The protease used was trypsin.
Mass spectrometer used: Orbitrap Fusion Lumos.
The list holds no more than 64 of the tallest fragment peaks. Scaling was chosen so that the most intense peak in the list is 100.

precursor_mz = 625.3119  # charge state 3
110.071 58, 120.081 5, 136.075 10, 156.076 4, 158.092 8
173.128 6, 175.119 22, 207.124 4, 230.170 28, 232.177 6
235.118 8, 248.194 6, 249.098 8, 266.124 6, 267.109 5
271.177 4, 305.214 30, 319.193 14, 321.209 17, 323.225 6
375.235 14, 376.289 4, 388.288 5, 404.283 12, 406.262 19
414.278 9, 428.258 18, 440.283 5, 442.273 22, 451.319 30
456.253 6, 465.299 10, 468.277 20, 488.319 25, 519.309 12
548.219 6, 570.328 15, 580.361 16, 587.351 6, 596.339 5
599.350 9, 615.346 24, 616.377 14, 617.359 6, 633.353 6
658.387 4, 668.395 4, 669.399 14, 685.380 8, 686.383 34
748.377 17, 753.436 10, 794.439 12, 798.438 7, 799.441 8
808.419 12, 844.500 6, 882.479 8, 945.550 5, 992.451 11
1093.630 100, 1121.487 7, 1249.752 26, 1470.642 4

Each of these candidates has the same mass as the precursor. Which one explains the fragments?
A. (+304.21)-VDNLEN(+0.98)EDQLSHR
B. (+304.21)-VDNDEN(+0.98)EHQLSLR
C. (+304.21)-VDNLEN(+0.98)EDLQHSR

Best fit: B

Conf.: 98%
Annotation: 175.119 y1, 375.235 y3, 488.319 y4, 616.377 y5, 753.436 y6, 882.479 y7, 1470.642 y12, 404.283 b1, 519.309 b2, 633.353 b3, 748.377 b4, 992.451 b6, 1121.487 b7, 158.092 y1-NH3, 271.177 y2-NH3, 599.350 y5-NH3, 615.346 b3-H2O, 376.289 a1, 110.071 immonium H, 305.214 intact tag